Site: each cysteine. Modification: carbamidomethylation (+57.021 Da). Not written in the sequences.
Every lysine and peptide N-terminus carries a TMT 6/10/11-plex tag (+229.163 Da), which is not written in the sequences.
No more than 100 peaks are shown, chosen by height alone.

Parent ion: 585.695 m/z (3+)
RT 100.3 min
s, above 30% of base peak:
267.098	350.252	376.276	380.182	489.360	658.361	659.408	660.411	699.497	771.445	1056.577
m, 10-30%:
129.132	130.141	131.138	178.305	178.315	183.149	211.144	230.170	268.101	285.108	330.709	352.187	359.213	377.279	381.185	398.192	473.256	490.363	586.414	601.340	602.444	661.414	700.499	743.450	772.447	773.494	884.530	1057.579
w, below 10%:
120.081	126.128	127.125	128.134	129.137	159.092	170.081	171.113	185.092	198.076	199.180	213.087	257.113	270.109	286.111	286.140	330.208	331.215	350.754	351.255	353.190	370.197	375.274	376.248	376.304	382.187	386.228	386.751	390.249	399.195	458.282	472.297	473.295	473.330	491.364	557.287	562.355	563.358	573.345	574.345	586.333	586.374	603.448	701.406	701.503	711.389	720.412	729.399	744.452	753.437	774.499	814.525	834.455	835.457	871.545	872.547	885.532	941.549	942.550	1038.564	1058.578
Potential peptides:
1) ELEGLLGDPLLK, probability 99%
Calculated mass: 1754.0595 Da
Bond coverage: 11 of 11
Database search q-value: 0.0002
Precursor neutral mass: 1754.063 Da
Order not fixed by the main ion series: none
Annotation: 376.28 (y1) | 489.36 (y2) | 602.44 (y3) | 699.50 (y4) | 350.25 (y4^2) | 814.53 (y5) | 871.55 (y6) | 359.21 (b1) | 472.30 (b2) | 601.34 (b3) | 658.36 (b4) | 771.45 (b5) | 884.53 (b6) | 941.55 (b7) | 1056.58 (b8) | 753.44 (b5-H2O) | 1038.56 (b8-H2O) | 573.35 (a3) | 743.45 (a5) | 171.11 (internal-GL) | 183.15 (internal-PL-CO) | 185.09 (internal-DP-CO) | 211.14 (internal-PL) | 213.09 (internal-DP) | 270.11 (internal-GDP) | 286.14 (internal-LGD) | 230.17 (tag ion) | 126.13 (tag reporter) | 127.13 (tag reporter) | 128.13 (tag reporter) | 129.13 (tag reporter) | 129.14 (tag reporter) | 130.14 (tag reporter) | 131.14 (tag reporter) | 350.75 (y4^2+i) | 351.26 (y4^2+2i) | 377.28 (y1+i) | 490.36 (y2+i) | 491.36 (y2+2i) | 574.35 (a3+i) | 603.45 (y3+i) | 700.50 (y4+i) | 701.50 (y4+2i) | 744.45 (a5+i) | 772.45 (b5+i) | 872.55 (y6+i) | 885.53 (b6+i) | 942.55 (b7+i) | 1057.58 (b8+i) | 1058.58 (b8+2i)

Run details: Source species: Arabidopsis thaliana. The sample: strain: Col-4; material: seedlings; genotype: wild type; medium: half-strength Murashige and Skoog, 1% sucrose, agar; fraction: 5. Proteolysis was carried out with trypsin. Fragmentation was carried out by HCD, with Orbitrap Fusion Lumos as the instrument.